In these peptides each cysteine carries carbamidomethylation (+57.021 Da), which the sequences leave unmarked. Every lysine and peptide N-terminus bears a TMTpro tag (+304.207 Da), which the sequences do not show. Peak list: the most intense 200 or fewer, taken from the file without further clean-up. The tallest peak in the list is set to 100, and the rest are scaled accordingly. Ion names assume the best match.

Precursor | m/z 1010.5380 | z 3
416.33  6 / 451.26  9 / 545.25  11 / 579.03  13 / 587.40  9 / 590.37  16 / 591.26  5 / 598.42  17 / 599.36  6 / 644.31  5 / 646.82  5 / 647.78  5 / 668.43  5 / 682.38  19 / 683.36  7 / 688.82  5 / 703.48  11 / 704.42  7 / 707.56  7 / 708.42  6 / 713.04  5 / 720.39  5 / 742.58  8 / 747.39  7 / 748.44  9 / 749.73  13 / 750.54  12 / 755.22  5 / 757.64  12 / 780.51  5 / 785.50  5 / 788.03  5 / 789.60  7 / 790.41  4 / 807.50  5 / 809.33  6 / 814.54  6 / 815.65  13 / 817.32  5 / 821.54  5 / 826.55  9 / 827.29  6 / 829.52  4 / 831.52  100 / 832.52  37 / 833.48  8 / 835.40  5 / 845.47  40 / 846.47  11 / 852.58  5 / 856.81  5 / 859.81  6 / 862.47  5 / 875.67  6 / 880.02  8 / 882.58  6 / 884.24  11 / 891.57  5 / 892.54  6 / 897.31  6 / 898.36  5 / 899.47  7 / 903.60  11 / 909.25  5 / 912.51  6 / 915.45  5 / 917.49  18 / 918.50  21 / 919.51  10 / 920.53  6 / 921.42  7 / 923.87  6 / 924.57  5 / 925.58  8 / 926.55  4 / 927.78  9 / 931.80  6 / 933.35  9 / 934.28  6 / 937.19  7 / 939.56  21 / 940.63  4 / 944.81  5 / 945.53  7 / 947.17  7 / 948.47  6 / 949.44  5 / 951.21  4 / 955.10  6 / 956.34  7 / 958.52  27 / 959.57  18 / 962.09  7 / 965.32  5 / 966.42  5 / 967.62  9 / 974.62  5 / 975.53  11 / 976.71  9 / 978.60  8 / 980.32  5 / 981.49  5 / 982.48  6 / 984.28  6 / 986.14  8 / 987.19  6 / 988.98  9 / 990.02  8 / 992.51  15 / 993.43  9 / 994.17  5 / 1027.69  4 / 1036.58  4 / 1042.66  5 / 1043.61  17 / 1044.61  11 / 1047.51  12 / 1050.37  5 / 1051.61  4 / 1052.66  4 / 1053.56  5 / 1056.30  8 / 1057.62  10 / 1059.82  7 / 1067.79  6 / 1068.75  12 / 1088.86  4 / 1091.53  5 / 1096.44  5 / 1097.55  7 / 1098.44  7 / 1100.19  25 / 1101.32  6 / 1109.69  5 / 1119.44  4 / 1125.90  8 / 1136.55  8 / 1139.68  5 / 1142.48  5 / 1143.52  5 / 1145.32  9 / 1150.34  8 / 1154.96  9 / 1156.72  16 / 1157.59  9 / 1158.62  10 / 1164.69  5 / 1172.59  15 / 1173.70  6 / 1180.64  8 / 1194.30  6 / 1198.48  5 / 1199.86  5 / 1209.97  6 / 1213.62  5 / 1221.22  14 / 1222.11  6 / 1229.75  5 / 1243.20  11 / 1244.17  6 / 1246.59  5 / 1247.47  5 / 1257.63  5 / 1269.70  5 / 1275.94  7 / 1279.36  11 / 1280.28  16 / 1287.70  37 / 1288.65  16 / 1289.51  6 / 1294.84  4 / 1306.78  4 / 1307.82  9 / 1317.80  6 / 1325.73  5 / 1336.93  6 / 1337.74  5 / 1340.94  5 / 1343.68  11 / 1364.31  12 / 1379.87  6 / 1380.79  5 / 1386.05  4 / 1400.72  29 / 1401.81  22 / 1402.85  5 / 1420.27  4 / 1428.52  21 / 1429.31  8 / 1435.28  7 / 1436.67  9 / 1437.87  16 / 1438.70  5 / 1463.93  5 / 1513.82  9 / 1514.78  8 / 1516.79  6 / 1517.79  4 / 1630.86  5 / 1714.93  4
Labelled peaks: 416.33 y4 | 545.25 y5 +E | 682.38 y6 +H | 845.47 y7 +Y | 958.52 y8 +I | 1057.62 y9 +V | 1172.59 y10 +D | 1287.70 y11 +D | 1400.72 y12 +I | 1513.82 y13 +L | 757.64 y13^2 | 1100.19 y19^2 | 590.37 b3 +GLD | 703.48 b4 +L | 831.52 b5 +Q | 1043.61 b7 +PD | 1156.72 b8 +L | 1516.79 b11 +CSL | 815.65 b12^2 +L | 1243.20 b19^2 | 1307.82 b20^2 +E | 1343.68 b21^2 +A | 1428.52 b23^2 +AV | 748.44 y13-H2O^2 | 591.26 b3 iso1 | 683.36 y6 iso1 | 832.52 b5 iso1 | 846.47 y7 iso1 | 959.57 y8 iso1 | 1044.61 b7 iso1 | 1157.59 b8 iso1 | 1173.70 y10 iso1 | 1288.65 y11 iso1 | 1401.81 y12 iso1 | 1514.78 y13 iso1 | 1517.79 b11 iso1
Rank 1: GLDLQPDLCSLLIDDVIYHEAAVR 99%
Chemical formula: C128[13C]7H218N32[15N]2O42S | Theoretical neutral mass: 3028.5864 Da | Bonds covered: 17 of 23 | Protein: Stalled ribosome sensor GCN1 (GCN1, Q92616) | Position in protein: 1153-1176 | Peptide ends: one end was not made by the enzyme

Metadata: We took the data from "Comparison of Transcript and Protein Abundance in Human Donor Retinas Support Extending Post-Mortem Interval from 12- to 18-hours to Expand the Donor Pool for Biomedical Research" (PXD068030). The biological source of the sample is Homo sapiens. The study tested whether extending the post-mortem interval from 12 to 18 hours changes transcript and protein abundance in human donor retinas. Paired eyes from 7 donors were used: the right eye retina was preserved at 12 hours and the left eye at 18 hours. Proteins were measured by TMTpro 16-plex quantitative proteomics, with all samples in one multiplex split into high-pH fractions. Digested with trypsin. The instrument was Orbitrap Eclipse, and the fragmentation method was CID. Fragments were measured at unit resolution, so match them within 0.5 m/z.